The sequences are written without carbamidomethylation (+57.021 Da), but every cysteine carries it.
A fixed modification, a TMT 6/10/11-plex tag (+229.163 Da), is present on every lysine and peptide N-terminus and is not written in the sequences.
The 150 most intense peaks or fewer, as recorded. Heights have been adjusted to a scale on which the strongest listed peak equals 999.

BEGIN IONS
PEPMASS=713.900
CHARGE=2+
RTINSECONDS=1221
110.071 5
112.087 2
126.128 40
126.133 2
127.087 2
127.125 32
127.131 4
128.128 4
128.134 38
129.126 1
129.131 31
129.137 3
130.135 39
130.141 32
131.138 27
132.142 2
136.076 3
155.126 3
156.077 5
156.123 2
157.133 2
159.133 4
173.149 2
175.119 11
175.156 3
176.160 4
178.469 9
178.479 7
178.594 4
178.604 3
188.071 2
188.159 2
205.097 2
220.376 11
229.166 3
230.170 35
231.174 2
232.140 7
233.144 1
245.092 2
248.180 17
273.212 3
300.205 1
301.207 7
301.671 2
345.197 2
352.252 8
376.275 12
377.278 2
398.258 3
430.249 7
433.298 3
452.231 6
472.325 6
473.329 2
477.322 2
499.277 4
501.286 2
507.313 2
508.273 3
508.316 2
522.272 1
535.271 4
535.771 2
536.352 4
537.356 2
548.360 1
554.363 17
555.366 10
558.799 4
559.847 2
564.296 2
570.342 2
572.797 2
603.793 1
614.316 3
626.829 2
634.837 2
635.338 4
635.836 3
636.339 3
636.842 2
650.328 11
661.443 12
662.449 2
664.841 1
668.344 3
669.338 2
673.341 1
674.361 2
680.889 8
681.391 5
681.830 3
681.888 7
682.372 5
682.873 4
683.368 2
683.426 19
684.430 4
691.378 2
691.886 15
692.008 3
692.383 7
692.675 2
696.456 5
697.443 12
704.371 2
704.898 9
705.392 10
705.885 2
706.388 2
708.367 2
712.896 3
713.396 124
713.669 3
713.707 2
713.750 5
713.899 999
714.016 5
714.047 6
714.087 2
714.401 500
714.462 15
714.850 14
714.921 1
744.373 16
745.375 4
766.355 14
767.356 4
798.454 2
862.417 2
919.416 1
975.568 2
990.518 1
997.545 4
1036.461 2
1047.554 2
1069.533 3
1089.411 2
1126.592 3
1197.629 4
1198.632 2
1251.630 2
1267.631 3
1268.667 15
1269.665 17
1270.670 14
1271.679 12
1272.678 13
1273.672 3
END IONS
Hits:
* AEAQDIATK with a sodium ion in place of a proton (+21.982 Da); the site is not settled: 0.90
Protein's organism: Oceanidesulfovibrio marinus; Observed mass: 1425.785 Da
Explained peaks: 376.275 (y(1)), 477.322 (y(2)), 548.360 (y(3)), 661.443 (y(4)), 798.454 (y(5)), 997.545 (y(7)), 499.277 (y(7) 2+), 1126.592 (y(8)), 301.207 (b(1)), 430.249 (b(2)), 501.286 (b(3)), 766.355 (b(5)), 862.417 (b(6)-NH3), 273.212 (a(1)), 704.898 (p-H2O 2+), 713.899 (p 2+), 230.170 (whole tag), 126.128 (tag reporter), 126.133 (tag reporter), 127.125 (tag reporter), 127.131 (tag reporter), 128.128 (tag reporter), 128.134 (tag reporter), 129.126 (tag reporter), 129.131 (tag reporter), 129.137 (tag reporter), 130.135 (tag reporter), 130.141 (tag reporter), 131.138 (tag reporter), 132.142 (tag reporter M+1), 231.174 (whole tag M+1), 377.278 (y(1) M+1), 662.449 (y(4) M+1), 767.356 (b(5) M+1)

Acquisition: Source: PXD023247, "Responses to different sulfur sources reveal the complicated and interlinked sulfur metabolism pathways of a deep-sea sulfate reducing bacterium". Species sampled: Oceanidesulfovibrio marinus. Sample details: run type: fraction series; strain: CS1; material: cells. Peptides were generated by digestion with trypsin. The measurements used Q Exactive Plus as the mass spectrometer and HCD for fragmentation.